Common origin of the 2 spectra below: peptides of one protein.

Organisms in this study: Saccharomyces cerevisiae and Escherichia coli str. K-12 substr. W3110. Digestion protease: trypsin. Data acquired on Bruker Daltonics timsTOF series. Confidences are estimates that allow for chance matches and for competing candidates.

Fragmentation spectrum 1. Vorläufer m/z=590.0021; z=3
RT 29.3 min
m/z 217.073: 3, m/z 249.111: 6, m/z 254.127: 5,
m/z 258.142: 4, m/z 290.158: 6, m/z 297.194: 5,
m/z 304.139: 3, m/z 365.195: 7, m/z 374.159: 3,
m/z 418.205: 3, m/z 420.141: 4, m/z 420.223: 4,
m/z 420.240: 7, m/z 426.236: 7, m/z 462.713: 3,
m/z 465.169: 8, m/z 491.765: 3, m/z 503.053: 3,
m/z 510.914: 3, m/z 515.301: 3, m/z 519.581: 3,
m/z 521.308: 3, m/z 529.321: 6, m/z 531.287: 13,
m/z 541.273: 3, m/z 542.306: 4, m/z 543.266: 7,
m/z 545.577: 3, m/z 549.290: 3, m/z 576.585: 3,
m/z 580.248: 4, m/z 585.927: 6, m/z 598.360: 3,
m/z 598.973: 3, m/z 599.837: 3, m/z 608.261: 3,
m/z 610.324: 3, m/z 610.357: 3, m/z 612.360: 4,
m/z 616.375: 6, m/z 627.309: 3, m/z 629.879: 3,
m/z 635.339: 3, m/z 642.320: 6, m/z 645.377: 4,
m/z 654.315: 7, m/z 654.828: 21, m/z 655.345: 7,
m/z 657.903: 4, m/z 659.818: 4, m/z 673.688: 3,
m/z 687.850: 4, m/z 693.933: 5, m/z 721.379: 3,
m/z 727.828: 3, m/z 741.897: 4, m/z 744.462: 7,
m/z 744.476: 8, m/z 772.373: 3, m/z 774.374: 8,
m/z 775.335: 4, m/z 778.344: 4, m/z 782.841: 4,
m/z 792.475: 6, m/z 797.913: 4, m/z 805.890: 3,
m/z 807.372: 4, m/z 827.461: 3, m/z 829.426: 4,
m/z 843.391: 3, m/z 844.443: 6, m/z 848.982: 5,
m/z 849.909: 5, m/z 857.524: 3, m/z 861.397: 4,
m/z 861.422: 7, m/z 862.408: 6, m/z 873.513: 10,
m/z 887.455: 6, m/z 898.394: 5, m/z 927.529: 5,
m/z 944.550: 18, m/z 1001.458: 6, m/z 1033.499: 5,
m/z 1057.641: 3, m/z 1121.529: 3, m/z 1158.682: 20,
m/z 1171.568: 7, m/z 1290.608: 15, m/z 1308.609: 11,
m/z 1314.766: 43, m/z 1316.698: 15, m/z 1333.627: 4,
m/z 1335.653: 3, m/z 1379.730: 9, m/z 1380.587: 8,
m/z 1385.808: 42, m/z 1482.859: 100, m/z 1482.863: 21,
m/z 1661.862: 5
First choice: ADVPAGVTLAEKQTLVR (prob. 0.99)
Matched peaks: a(3) at 258.14, internal PAGVT at 426.24, y(9)++ at 529.32, y(5)-H2O at 598.36, b(7) at 610.32, y(5) at 616.38, y(6) at 744.48, y(16)++ at 848.98, y(7) at 873.51, y(8)-NH3 at 927.53, y(8) at 944.55, y(9) at 1057.64, y(10) at 1158.68, y(12) at 1314.77, y(13) at 1385.81, y(14) at 1482.86

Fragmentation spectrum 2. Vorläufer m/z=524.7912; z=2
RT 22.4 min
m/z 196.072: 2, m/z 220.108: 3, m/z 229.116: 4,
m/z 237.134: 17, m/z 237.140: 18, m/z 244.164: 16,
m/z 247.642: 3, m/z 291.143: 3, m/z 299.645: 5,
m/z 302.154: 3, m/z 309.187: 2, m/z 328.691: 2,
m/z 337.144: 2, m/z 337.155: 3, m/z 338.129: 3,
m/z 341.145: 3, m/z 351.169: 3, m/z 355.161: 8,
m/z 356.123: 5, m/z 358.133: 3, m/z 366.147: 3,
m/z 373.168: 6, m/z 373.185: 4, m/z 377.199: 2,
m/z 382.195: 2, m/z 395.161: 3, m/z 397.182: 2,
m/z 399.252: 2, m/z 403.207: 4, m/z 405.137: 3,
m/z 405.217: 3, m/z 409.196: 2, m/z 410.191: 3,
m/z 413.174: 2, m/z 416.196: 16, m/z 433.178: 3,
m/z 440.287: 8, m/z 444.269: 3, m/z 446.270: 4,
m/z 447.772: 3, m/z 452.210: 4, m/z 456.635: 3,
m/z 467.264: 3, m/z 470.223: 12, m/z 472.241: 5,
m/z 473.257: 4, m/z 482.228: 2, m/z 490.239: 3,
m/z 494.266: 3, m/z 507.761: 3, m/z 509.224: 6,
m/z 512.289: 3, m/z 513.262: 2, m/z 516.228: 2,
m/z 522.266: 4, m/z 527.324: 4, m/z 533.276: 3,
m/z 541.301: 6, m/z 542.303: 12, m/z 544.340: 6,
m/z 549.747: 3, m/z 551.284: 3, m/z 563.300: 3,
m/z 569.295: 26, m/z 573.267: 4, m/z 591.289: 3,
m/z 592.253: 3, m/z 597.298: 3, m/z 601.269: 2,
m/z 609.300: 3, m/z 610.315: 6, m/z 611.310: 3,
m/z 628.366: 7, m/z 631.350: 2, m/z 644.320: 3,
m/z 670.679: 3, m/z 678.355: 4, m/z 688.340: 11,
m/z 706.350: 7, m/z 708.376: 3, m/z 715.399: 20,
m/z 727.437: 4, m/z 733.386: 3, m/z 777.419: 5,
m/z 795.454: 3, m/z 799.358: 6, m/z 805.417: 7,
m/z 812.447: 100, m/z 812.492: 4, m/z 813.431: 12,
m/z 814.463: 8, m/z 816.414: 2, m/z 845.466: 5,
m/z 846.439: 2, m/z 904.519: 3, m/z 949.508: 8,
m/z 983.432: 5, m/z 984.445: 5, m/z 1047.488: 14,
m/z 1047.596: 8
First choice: VHPSTSPVPK (prob. 0.99)
Matched peaks: b(2) at 237.13, y(2) at 244.16, internal PSTS at 373.17, b(8)++ at 403.21, y(4) at 440.29, internal PSTSP at 470.22, b(5) at 522.27, y(5) at 527.32, internal PSTSPV at 569.30, b(6)-H2O at 591.29, b(6) at 609.30, y(6) at 628.37, a(7) at 678.36, b(7)-H2O at 688.34, b(7) at 706.35, y(7) at 715.40, a(8) at 777.42, b(8) at 805.42, y(8) at 812.45, y(9) at 949.51

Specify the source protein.
Periplasmic oligopeptide-binding protein OppA (oppA, P23843, Escherichia coli).

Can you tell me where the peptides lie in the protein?
ADVPAGVTLAEKQTLVR (27-43), VHPSTSPVPK (186-195).

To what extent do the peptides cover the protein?
The peptides cover 27 of the 543 residues, i.e. 5%.